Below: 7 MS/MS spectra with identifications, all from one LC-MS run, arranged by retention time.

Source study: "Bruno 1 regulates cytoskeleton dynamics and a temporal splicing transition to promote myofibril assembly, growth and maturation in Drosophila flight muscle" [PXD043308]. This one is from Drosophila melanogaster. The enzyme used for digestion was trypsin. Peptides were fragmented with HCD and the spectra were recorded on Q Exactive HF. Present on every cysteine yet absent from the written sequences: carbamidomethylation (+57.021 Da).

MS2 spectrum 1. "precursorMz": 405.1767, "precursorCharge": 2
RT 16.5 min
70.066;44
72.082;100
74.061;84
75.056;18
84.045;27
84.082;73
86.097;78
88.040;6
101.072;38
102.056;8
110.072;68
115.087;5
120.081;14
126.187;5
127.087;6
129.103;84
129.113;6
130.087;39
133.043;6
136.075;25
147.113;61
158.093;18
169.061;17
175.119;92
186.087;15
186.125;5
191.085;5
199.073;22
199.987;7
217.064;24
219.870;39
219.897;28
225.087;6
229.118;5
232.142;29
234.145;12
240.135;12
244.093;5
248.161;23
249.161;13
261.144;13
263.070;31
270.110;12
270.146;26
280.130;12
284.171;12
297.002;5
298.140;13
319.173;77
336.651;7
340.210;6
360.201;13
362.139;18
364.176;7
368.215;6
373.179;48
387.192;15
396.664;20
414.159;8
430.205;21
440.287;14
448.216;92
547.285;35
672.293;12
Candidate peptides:
#1 M(ox)DVESGR	99%
Assignments: 72.082 immonium V, 84.045 immonium E-H2O, 88.040 immonium D, 102.056 immonium E, 129.113 immonium R, 158.093 y1-NH3, 175.119 y1, 199.073 b2-CH4SO, 232.142 y2, 263.070 b2, 298.140 b3-CH4SO, 319.173 y3, 362.139 b3, 373.179 precursor-CH4SO++, 396.664 precursor-NH3++, 430.205 y4-H2O, 448.216 y4, 547.285 y5

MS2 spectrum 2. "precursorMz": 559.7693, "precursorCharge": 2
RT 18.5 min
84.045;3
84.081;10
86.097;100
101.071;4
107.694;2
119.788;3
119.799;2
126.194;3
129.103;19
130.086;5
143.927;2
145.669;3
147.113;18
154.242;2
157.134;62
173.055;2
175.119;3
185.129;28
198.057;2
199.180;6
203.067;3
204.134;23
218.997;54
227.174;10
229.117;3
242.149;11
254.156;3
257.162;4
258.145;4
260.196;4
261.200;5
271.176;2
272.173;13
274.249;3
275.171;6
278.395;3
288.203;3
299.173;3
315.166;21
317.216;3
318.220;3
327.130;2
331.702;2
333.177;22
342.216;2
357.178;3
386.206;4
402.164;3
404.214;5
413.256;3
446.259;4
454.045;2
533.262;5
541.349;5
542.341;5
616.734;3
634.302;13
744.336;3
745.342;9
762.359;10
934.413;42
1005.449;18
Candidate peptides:
#1 LAGDQTEEQK	99%
Assignments: 84.045 immonium E-H2O, 84.081 immonium K-NH3, 86.097 immonium L/I, 101.071 immonium Q, 129.103 y1-H2O, 130.086 y1-NH3, 147.113 y1, 157.134 a2, 173.055 internal GD, 185.129 b2, 242.149 b3, 257.162 y2-H2O, 258.145 y2-NH3, 275.171 y2, 357.178 b4, 386.206 y3-H2O, 402.164 internal GDQT, 404.214 y3, 533.262 y4, 634.302 y5, 745.342 y6-NH3, 762.359 y6, 934.413 y8, 1005.449 y9

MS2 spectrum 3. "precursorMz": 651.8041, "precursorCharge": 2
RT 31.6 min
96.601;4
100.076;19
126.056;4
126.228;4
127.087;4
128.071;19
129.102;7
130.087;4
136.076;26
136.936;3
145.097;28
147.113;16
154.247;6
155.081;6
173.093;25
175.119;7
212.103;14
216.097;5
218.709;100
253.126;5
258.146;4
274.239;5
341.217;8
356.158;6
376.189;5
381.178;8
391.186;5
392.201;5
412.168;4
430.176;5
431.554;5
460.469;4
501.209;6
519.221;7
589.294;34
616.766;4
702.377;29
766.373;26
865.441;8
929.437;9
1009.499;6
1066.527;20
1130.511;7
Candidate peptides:
#1 ATGGSYIGSQSM(ox)K	90%
Assignments: 129.102 y1-H2O, 130.087 y1-NH3, 136.076 immonium Y, 145.097 a2, 147.113 y1, 155.081 b2-H2O, 173.093 b2, 212.103 b3-H2O, 216.097 internal TGG, 258.146 internal IGS, 356.158 b5-H2O, 381.178 y3, 519.221 b6-H2O, 589.294 y6-CH4SO, 702.377 y7-CH4SO, 766.373 y7, 865.441 y8-CH4SO, 929.437 y8, 1009.499 y10-CH4SO, 1130.511 y11

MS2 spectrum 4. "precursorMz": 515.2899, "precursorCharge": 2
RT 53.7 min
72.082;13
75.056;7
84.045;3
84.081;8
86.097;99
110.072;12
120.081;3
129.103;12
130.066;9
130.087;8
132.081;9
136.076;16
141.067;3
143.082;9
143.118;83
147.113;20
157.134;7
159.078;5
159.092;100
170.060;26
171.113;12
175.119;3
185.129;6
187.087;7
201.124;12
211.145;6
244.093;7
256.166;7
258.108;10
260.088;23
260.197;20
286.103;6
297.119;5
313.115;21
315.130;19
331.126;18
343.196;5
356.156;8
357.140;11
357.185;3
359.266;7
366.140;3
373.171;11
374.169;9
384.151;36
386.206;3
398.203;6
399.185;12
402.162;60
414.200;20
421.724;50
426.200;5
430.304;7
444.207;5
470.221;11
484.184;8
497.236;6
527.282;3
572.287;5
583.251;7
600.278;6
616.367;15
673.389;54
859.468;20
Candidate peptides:
#1 GIWGGEAVIK	99%
Assignments: 72.082 immonium V, 84.045 immonium E-H2O, 84.081 immonium K-NH3, 86.097 immonium L/I, 129.103 y1-H2O, 130.087 y1-NH3, 143.118 a2, 147.113 y1, 159.092 immonium W, 171.113 b2, 244.093 internal GGE, 258.108 internal GEA, 260.197 y2, 315.130 internal GGEA, 359.266 y3, 421.724 y8-NH3++, 430.304 y4, 572.287 a6, 600.278 b6, 616.367 y6, 673.389 y7, 859.468 y8

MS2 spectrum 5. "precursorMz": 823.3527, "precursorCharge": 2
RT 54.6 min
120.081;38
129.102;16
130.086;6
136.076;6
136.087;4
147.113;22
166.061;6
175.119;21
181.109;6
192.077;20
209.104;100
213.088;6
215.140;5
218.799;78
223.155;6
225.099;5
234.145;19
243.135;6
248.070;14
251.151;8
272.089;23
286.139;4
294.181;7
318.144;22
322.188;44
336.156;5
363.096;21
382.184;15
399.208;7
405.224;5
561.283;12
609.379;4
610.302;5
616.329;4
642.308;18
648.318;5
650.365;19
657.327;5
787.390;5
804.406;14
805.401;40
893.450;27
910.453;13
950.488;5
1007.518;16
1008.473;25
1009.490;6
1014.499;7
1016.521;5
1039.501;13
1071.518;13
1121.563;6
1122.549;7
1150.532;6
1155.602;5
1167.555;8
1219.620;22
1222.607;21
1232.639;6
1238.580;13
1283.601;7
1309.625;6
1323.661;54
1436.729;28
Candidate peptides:
#1 SCDPDGPLM(ox)M(ox)YISK	90%
Assignments: 129.102 y1-H2O, 130.086 y1-NH3, 136.076 immonium Y, 147.113 y1, 234.145 y2, 248.070 b2, 363.096 b3, 610.302 y11-CH4SO++, 642.308 y11++, 657.327 y5, 1007.518 y9-CH4SO, 1014.499 y8, 1071.518 y9, 1122.549 y10-CH4SO, 1283.601 y11

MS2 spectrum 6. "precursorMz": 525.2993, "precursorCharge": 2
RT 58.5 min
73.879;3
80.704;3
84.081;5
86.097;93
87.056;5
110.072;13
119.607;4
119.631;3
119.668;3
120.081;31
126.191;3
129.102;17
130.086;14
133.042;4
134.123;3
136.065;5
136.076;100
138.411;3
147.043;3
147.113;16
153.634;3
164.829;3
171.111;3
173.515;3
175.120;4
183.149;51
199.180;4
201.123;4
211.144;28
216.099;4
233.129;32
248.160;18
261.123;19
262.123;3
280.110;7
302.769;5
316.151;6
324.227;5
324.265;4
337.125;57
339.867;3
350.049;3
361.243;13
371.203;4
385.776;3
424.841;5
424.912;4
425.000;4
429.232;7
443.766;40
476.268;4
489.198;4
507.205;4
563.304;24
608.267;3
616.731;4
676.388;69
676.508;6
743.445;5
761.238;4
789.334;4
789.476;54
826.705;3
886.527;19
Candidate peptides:
#1 YPLLSDLTK	99%
Assignments: 84.081 immonium K-NH3, 86.097 immonium L/I, 129.102 y1-H2O, 130.086 y1-NH3, 136.076 immonium Y, 147.113 y1, 183.149 internal PL-CO, 201.123 internal LS, 211.144 internal PL, 233.129 a2, 248.160 y2, 261.123 b2, 316.151 internal LSD, 324.227 internal PLL, 361.243 y3, 429.232 internal LLSD, 443.766 y8++, 476.268 y4, 563.304 y5, 676.388 y6, 789.476 y7, 886.527 y8

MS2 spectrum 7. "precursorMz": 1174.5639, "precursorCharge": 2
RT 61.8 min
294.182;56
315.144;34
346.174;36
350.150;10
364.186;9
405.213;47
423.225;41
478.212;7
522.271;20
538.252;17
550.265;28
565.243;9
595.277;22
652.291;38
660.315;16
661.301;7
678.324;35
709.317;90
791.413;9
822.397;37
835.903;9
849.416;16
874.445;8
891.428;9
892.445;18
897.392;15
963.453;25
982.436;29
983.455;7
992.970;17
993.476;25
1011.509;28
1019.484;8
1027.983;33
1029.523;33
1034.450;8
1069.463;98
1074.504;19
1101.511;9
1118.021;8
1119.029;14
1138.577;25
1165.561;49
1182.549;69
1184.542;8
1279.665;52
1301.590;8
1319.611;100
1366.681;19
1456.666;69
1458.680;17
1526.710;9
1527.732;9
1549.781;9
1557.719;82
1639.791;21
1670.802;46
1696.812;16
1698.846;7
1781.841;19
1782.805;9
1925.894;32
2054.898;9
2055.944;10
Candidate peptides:
#1 LSYWQLTHHLSCLGGGDEFK	99%
Assignments: 294.182 y2, 315.144 internal WQ, 346.174 b3-H2O, 350.150 internal YW, 364.186 b3, 405.213 y3-H2O, 423.225 y3, 478.212 internal YWQ, 522.271 a4, 538.252 y4, 550.265 b4, 565.243 internal SYWQ, 595.277 y5, 652.291 y6, 660.315 y12++, 661.301 b5-NH3, 678.324 b5, 709.317 y7, 791.413 b6, 822.397 y8, 835.903 y15++, 874.445 b7-H2O, 891.428 y16-NH3++, 892.445 b7, 963.453 b17++, 982.436 y9, 992.970 y17++, 993.476 y17++ M+1, 1011.509 b8-H2O, 1027.983 b18++, 1029.523 b8, 1069.463 y10, 1074.504 y18++, 1101.511 b19++, 1118.021 y19++, 1165.561 precursor-H2O++, 1182.549 y11, 1279.665 b10, 1301.590 y12-H2O, 1319.611 y12, 1366.681 b11, 1456.666 y13, 1526.710 b12, 1557.719 y14, 1639.791 b13, 1670.802 y15, 1696.812 b14, 1781.841 y16-NH3, 1925.894 b17